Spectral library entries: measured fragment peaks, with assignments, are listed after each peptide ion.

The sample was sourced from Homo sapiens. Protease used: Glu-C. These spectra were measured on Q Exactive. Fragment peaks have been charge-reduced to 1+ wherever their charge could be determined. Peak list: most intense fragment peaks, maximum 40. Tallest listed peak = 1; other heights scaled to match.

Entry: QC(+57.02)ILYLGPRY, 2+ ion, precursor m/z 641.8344
101.071   0.285 (a1)
102.055   0.227
107.967   0.113
110.071   0.362
120.081   0.417
129.066   0.171
129.102   0.631
130.050   0.107
136.076   0.285 (imm(Y))
146.092   0.199
148.060   0.303
169.133   0.093
173.128   0.189
201.123   0.120
233.132   0.079
233.165   0.102
243.091   0.228
244.075   0.099
271.085   0.308 (b2-H2O)
272.070   0.438 (b2-NH3)
289.096   0.277 (b2)
294.142   0.102
357.158   0.219
384.169   0.134 (b3-H2O)
385.153   0.703 (b3-NH3)
402.180   0.107 (b3)
435.234   0.112 (y3)
475.229   0.121 (y4-NH3)
492.256   0.758 (y4)
497.252   0.083 (b4-H2O)
498.236   0.221 (b4-NH3)
534.203   0.090
605.340   0.665 (y5)
768.403   0.840 (y6)
881.487   0.695 (y7)
892.476   0.089
994.571   0.532 (y8)
1101.587   0.250 (b9)
1178.594   0.399
1264.649   1.000
Assignment confidence: 0.99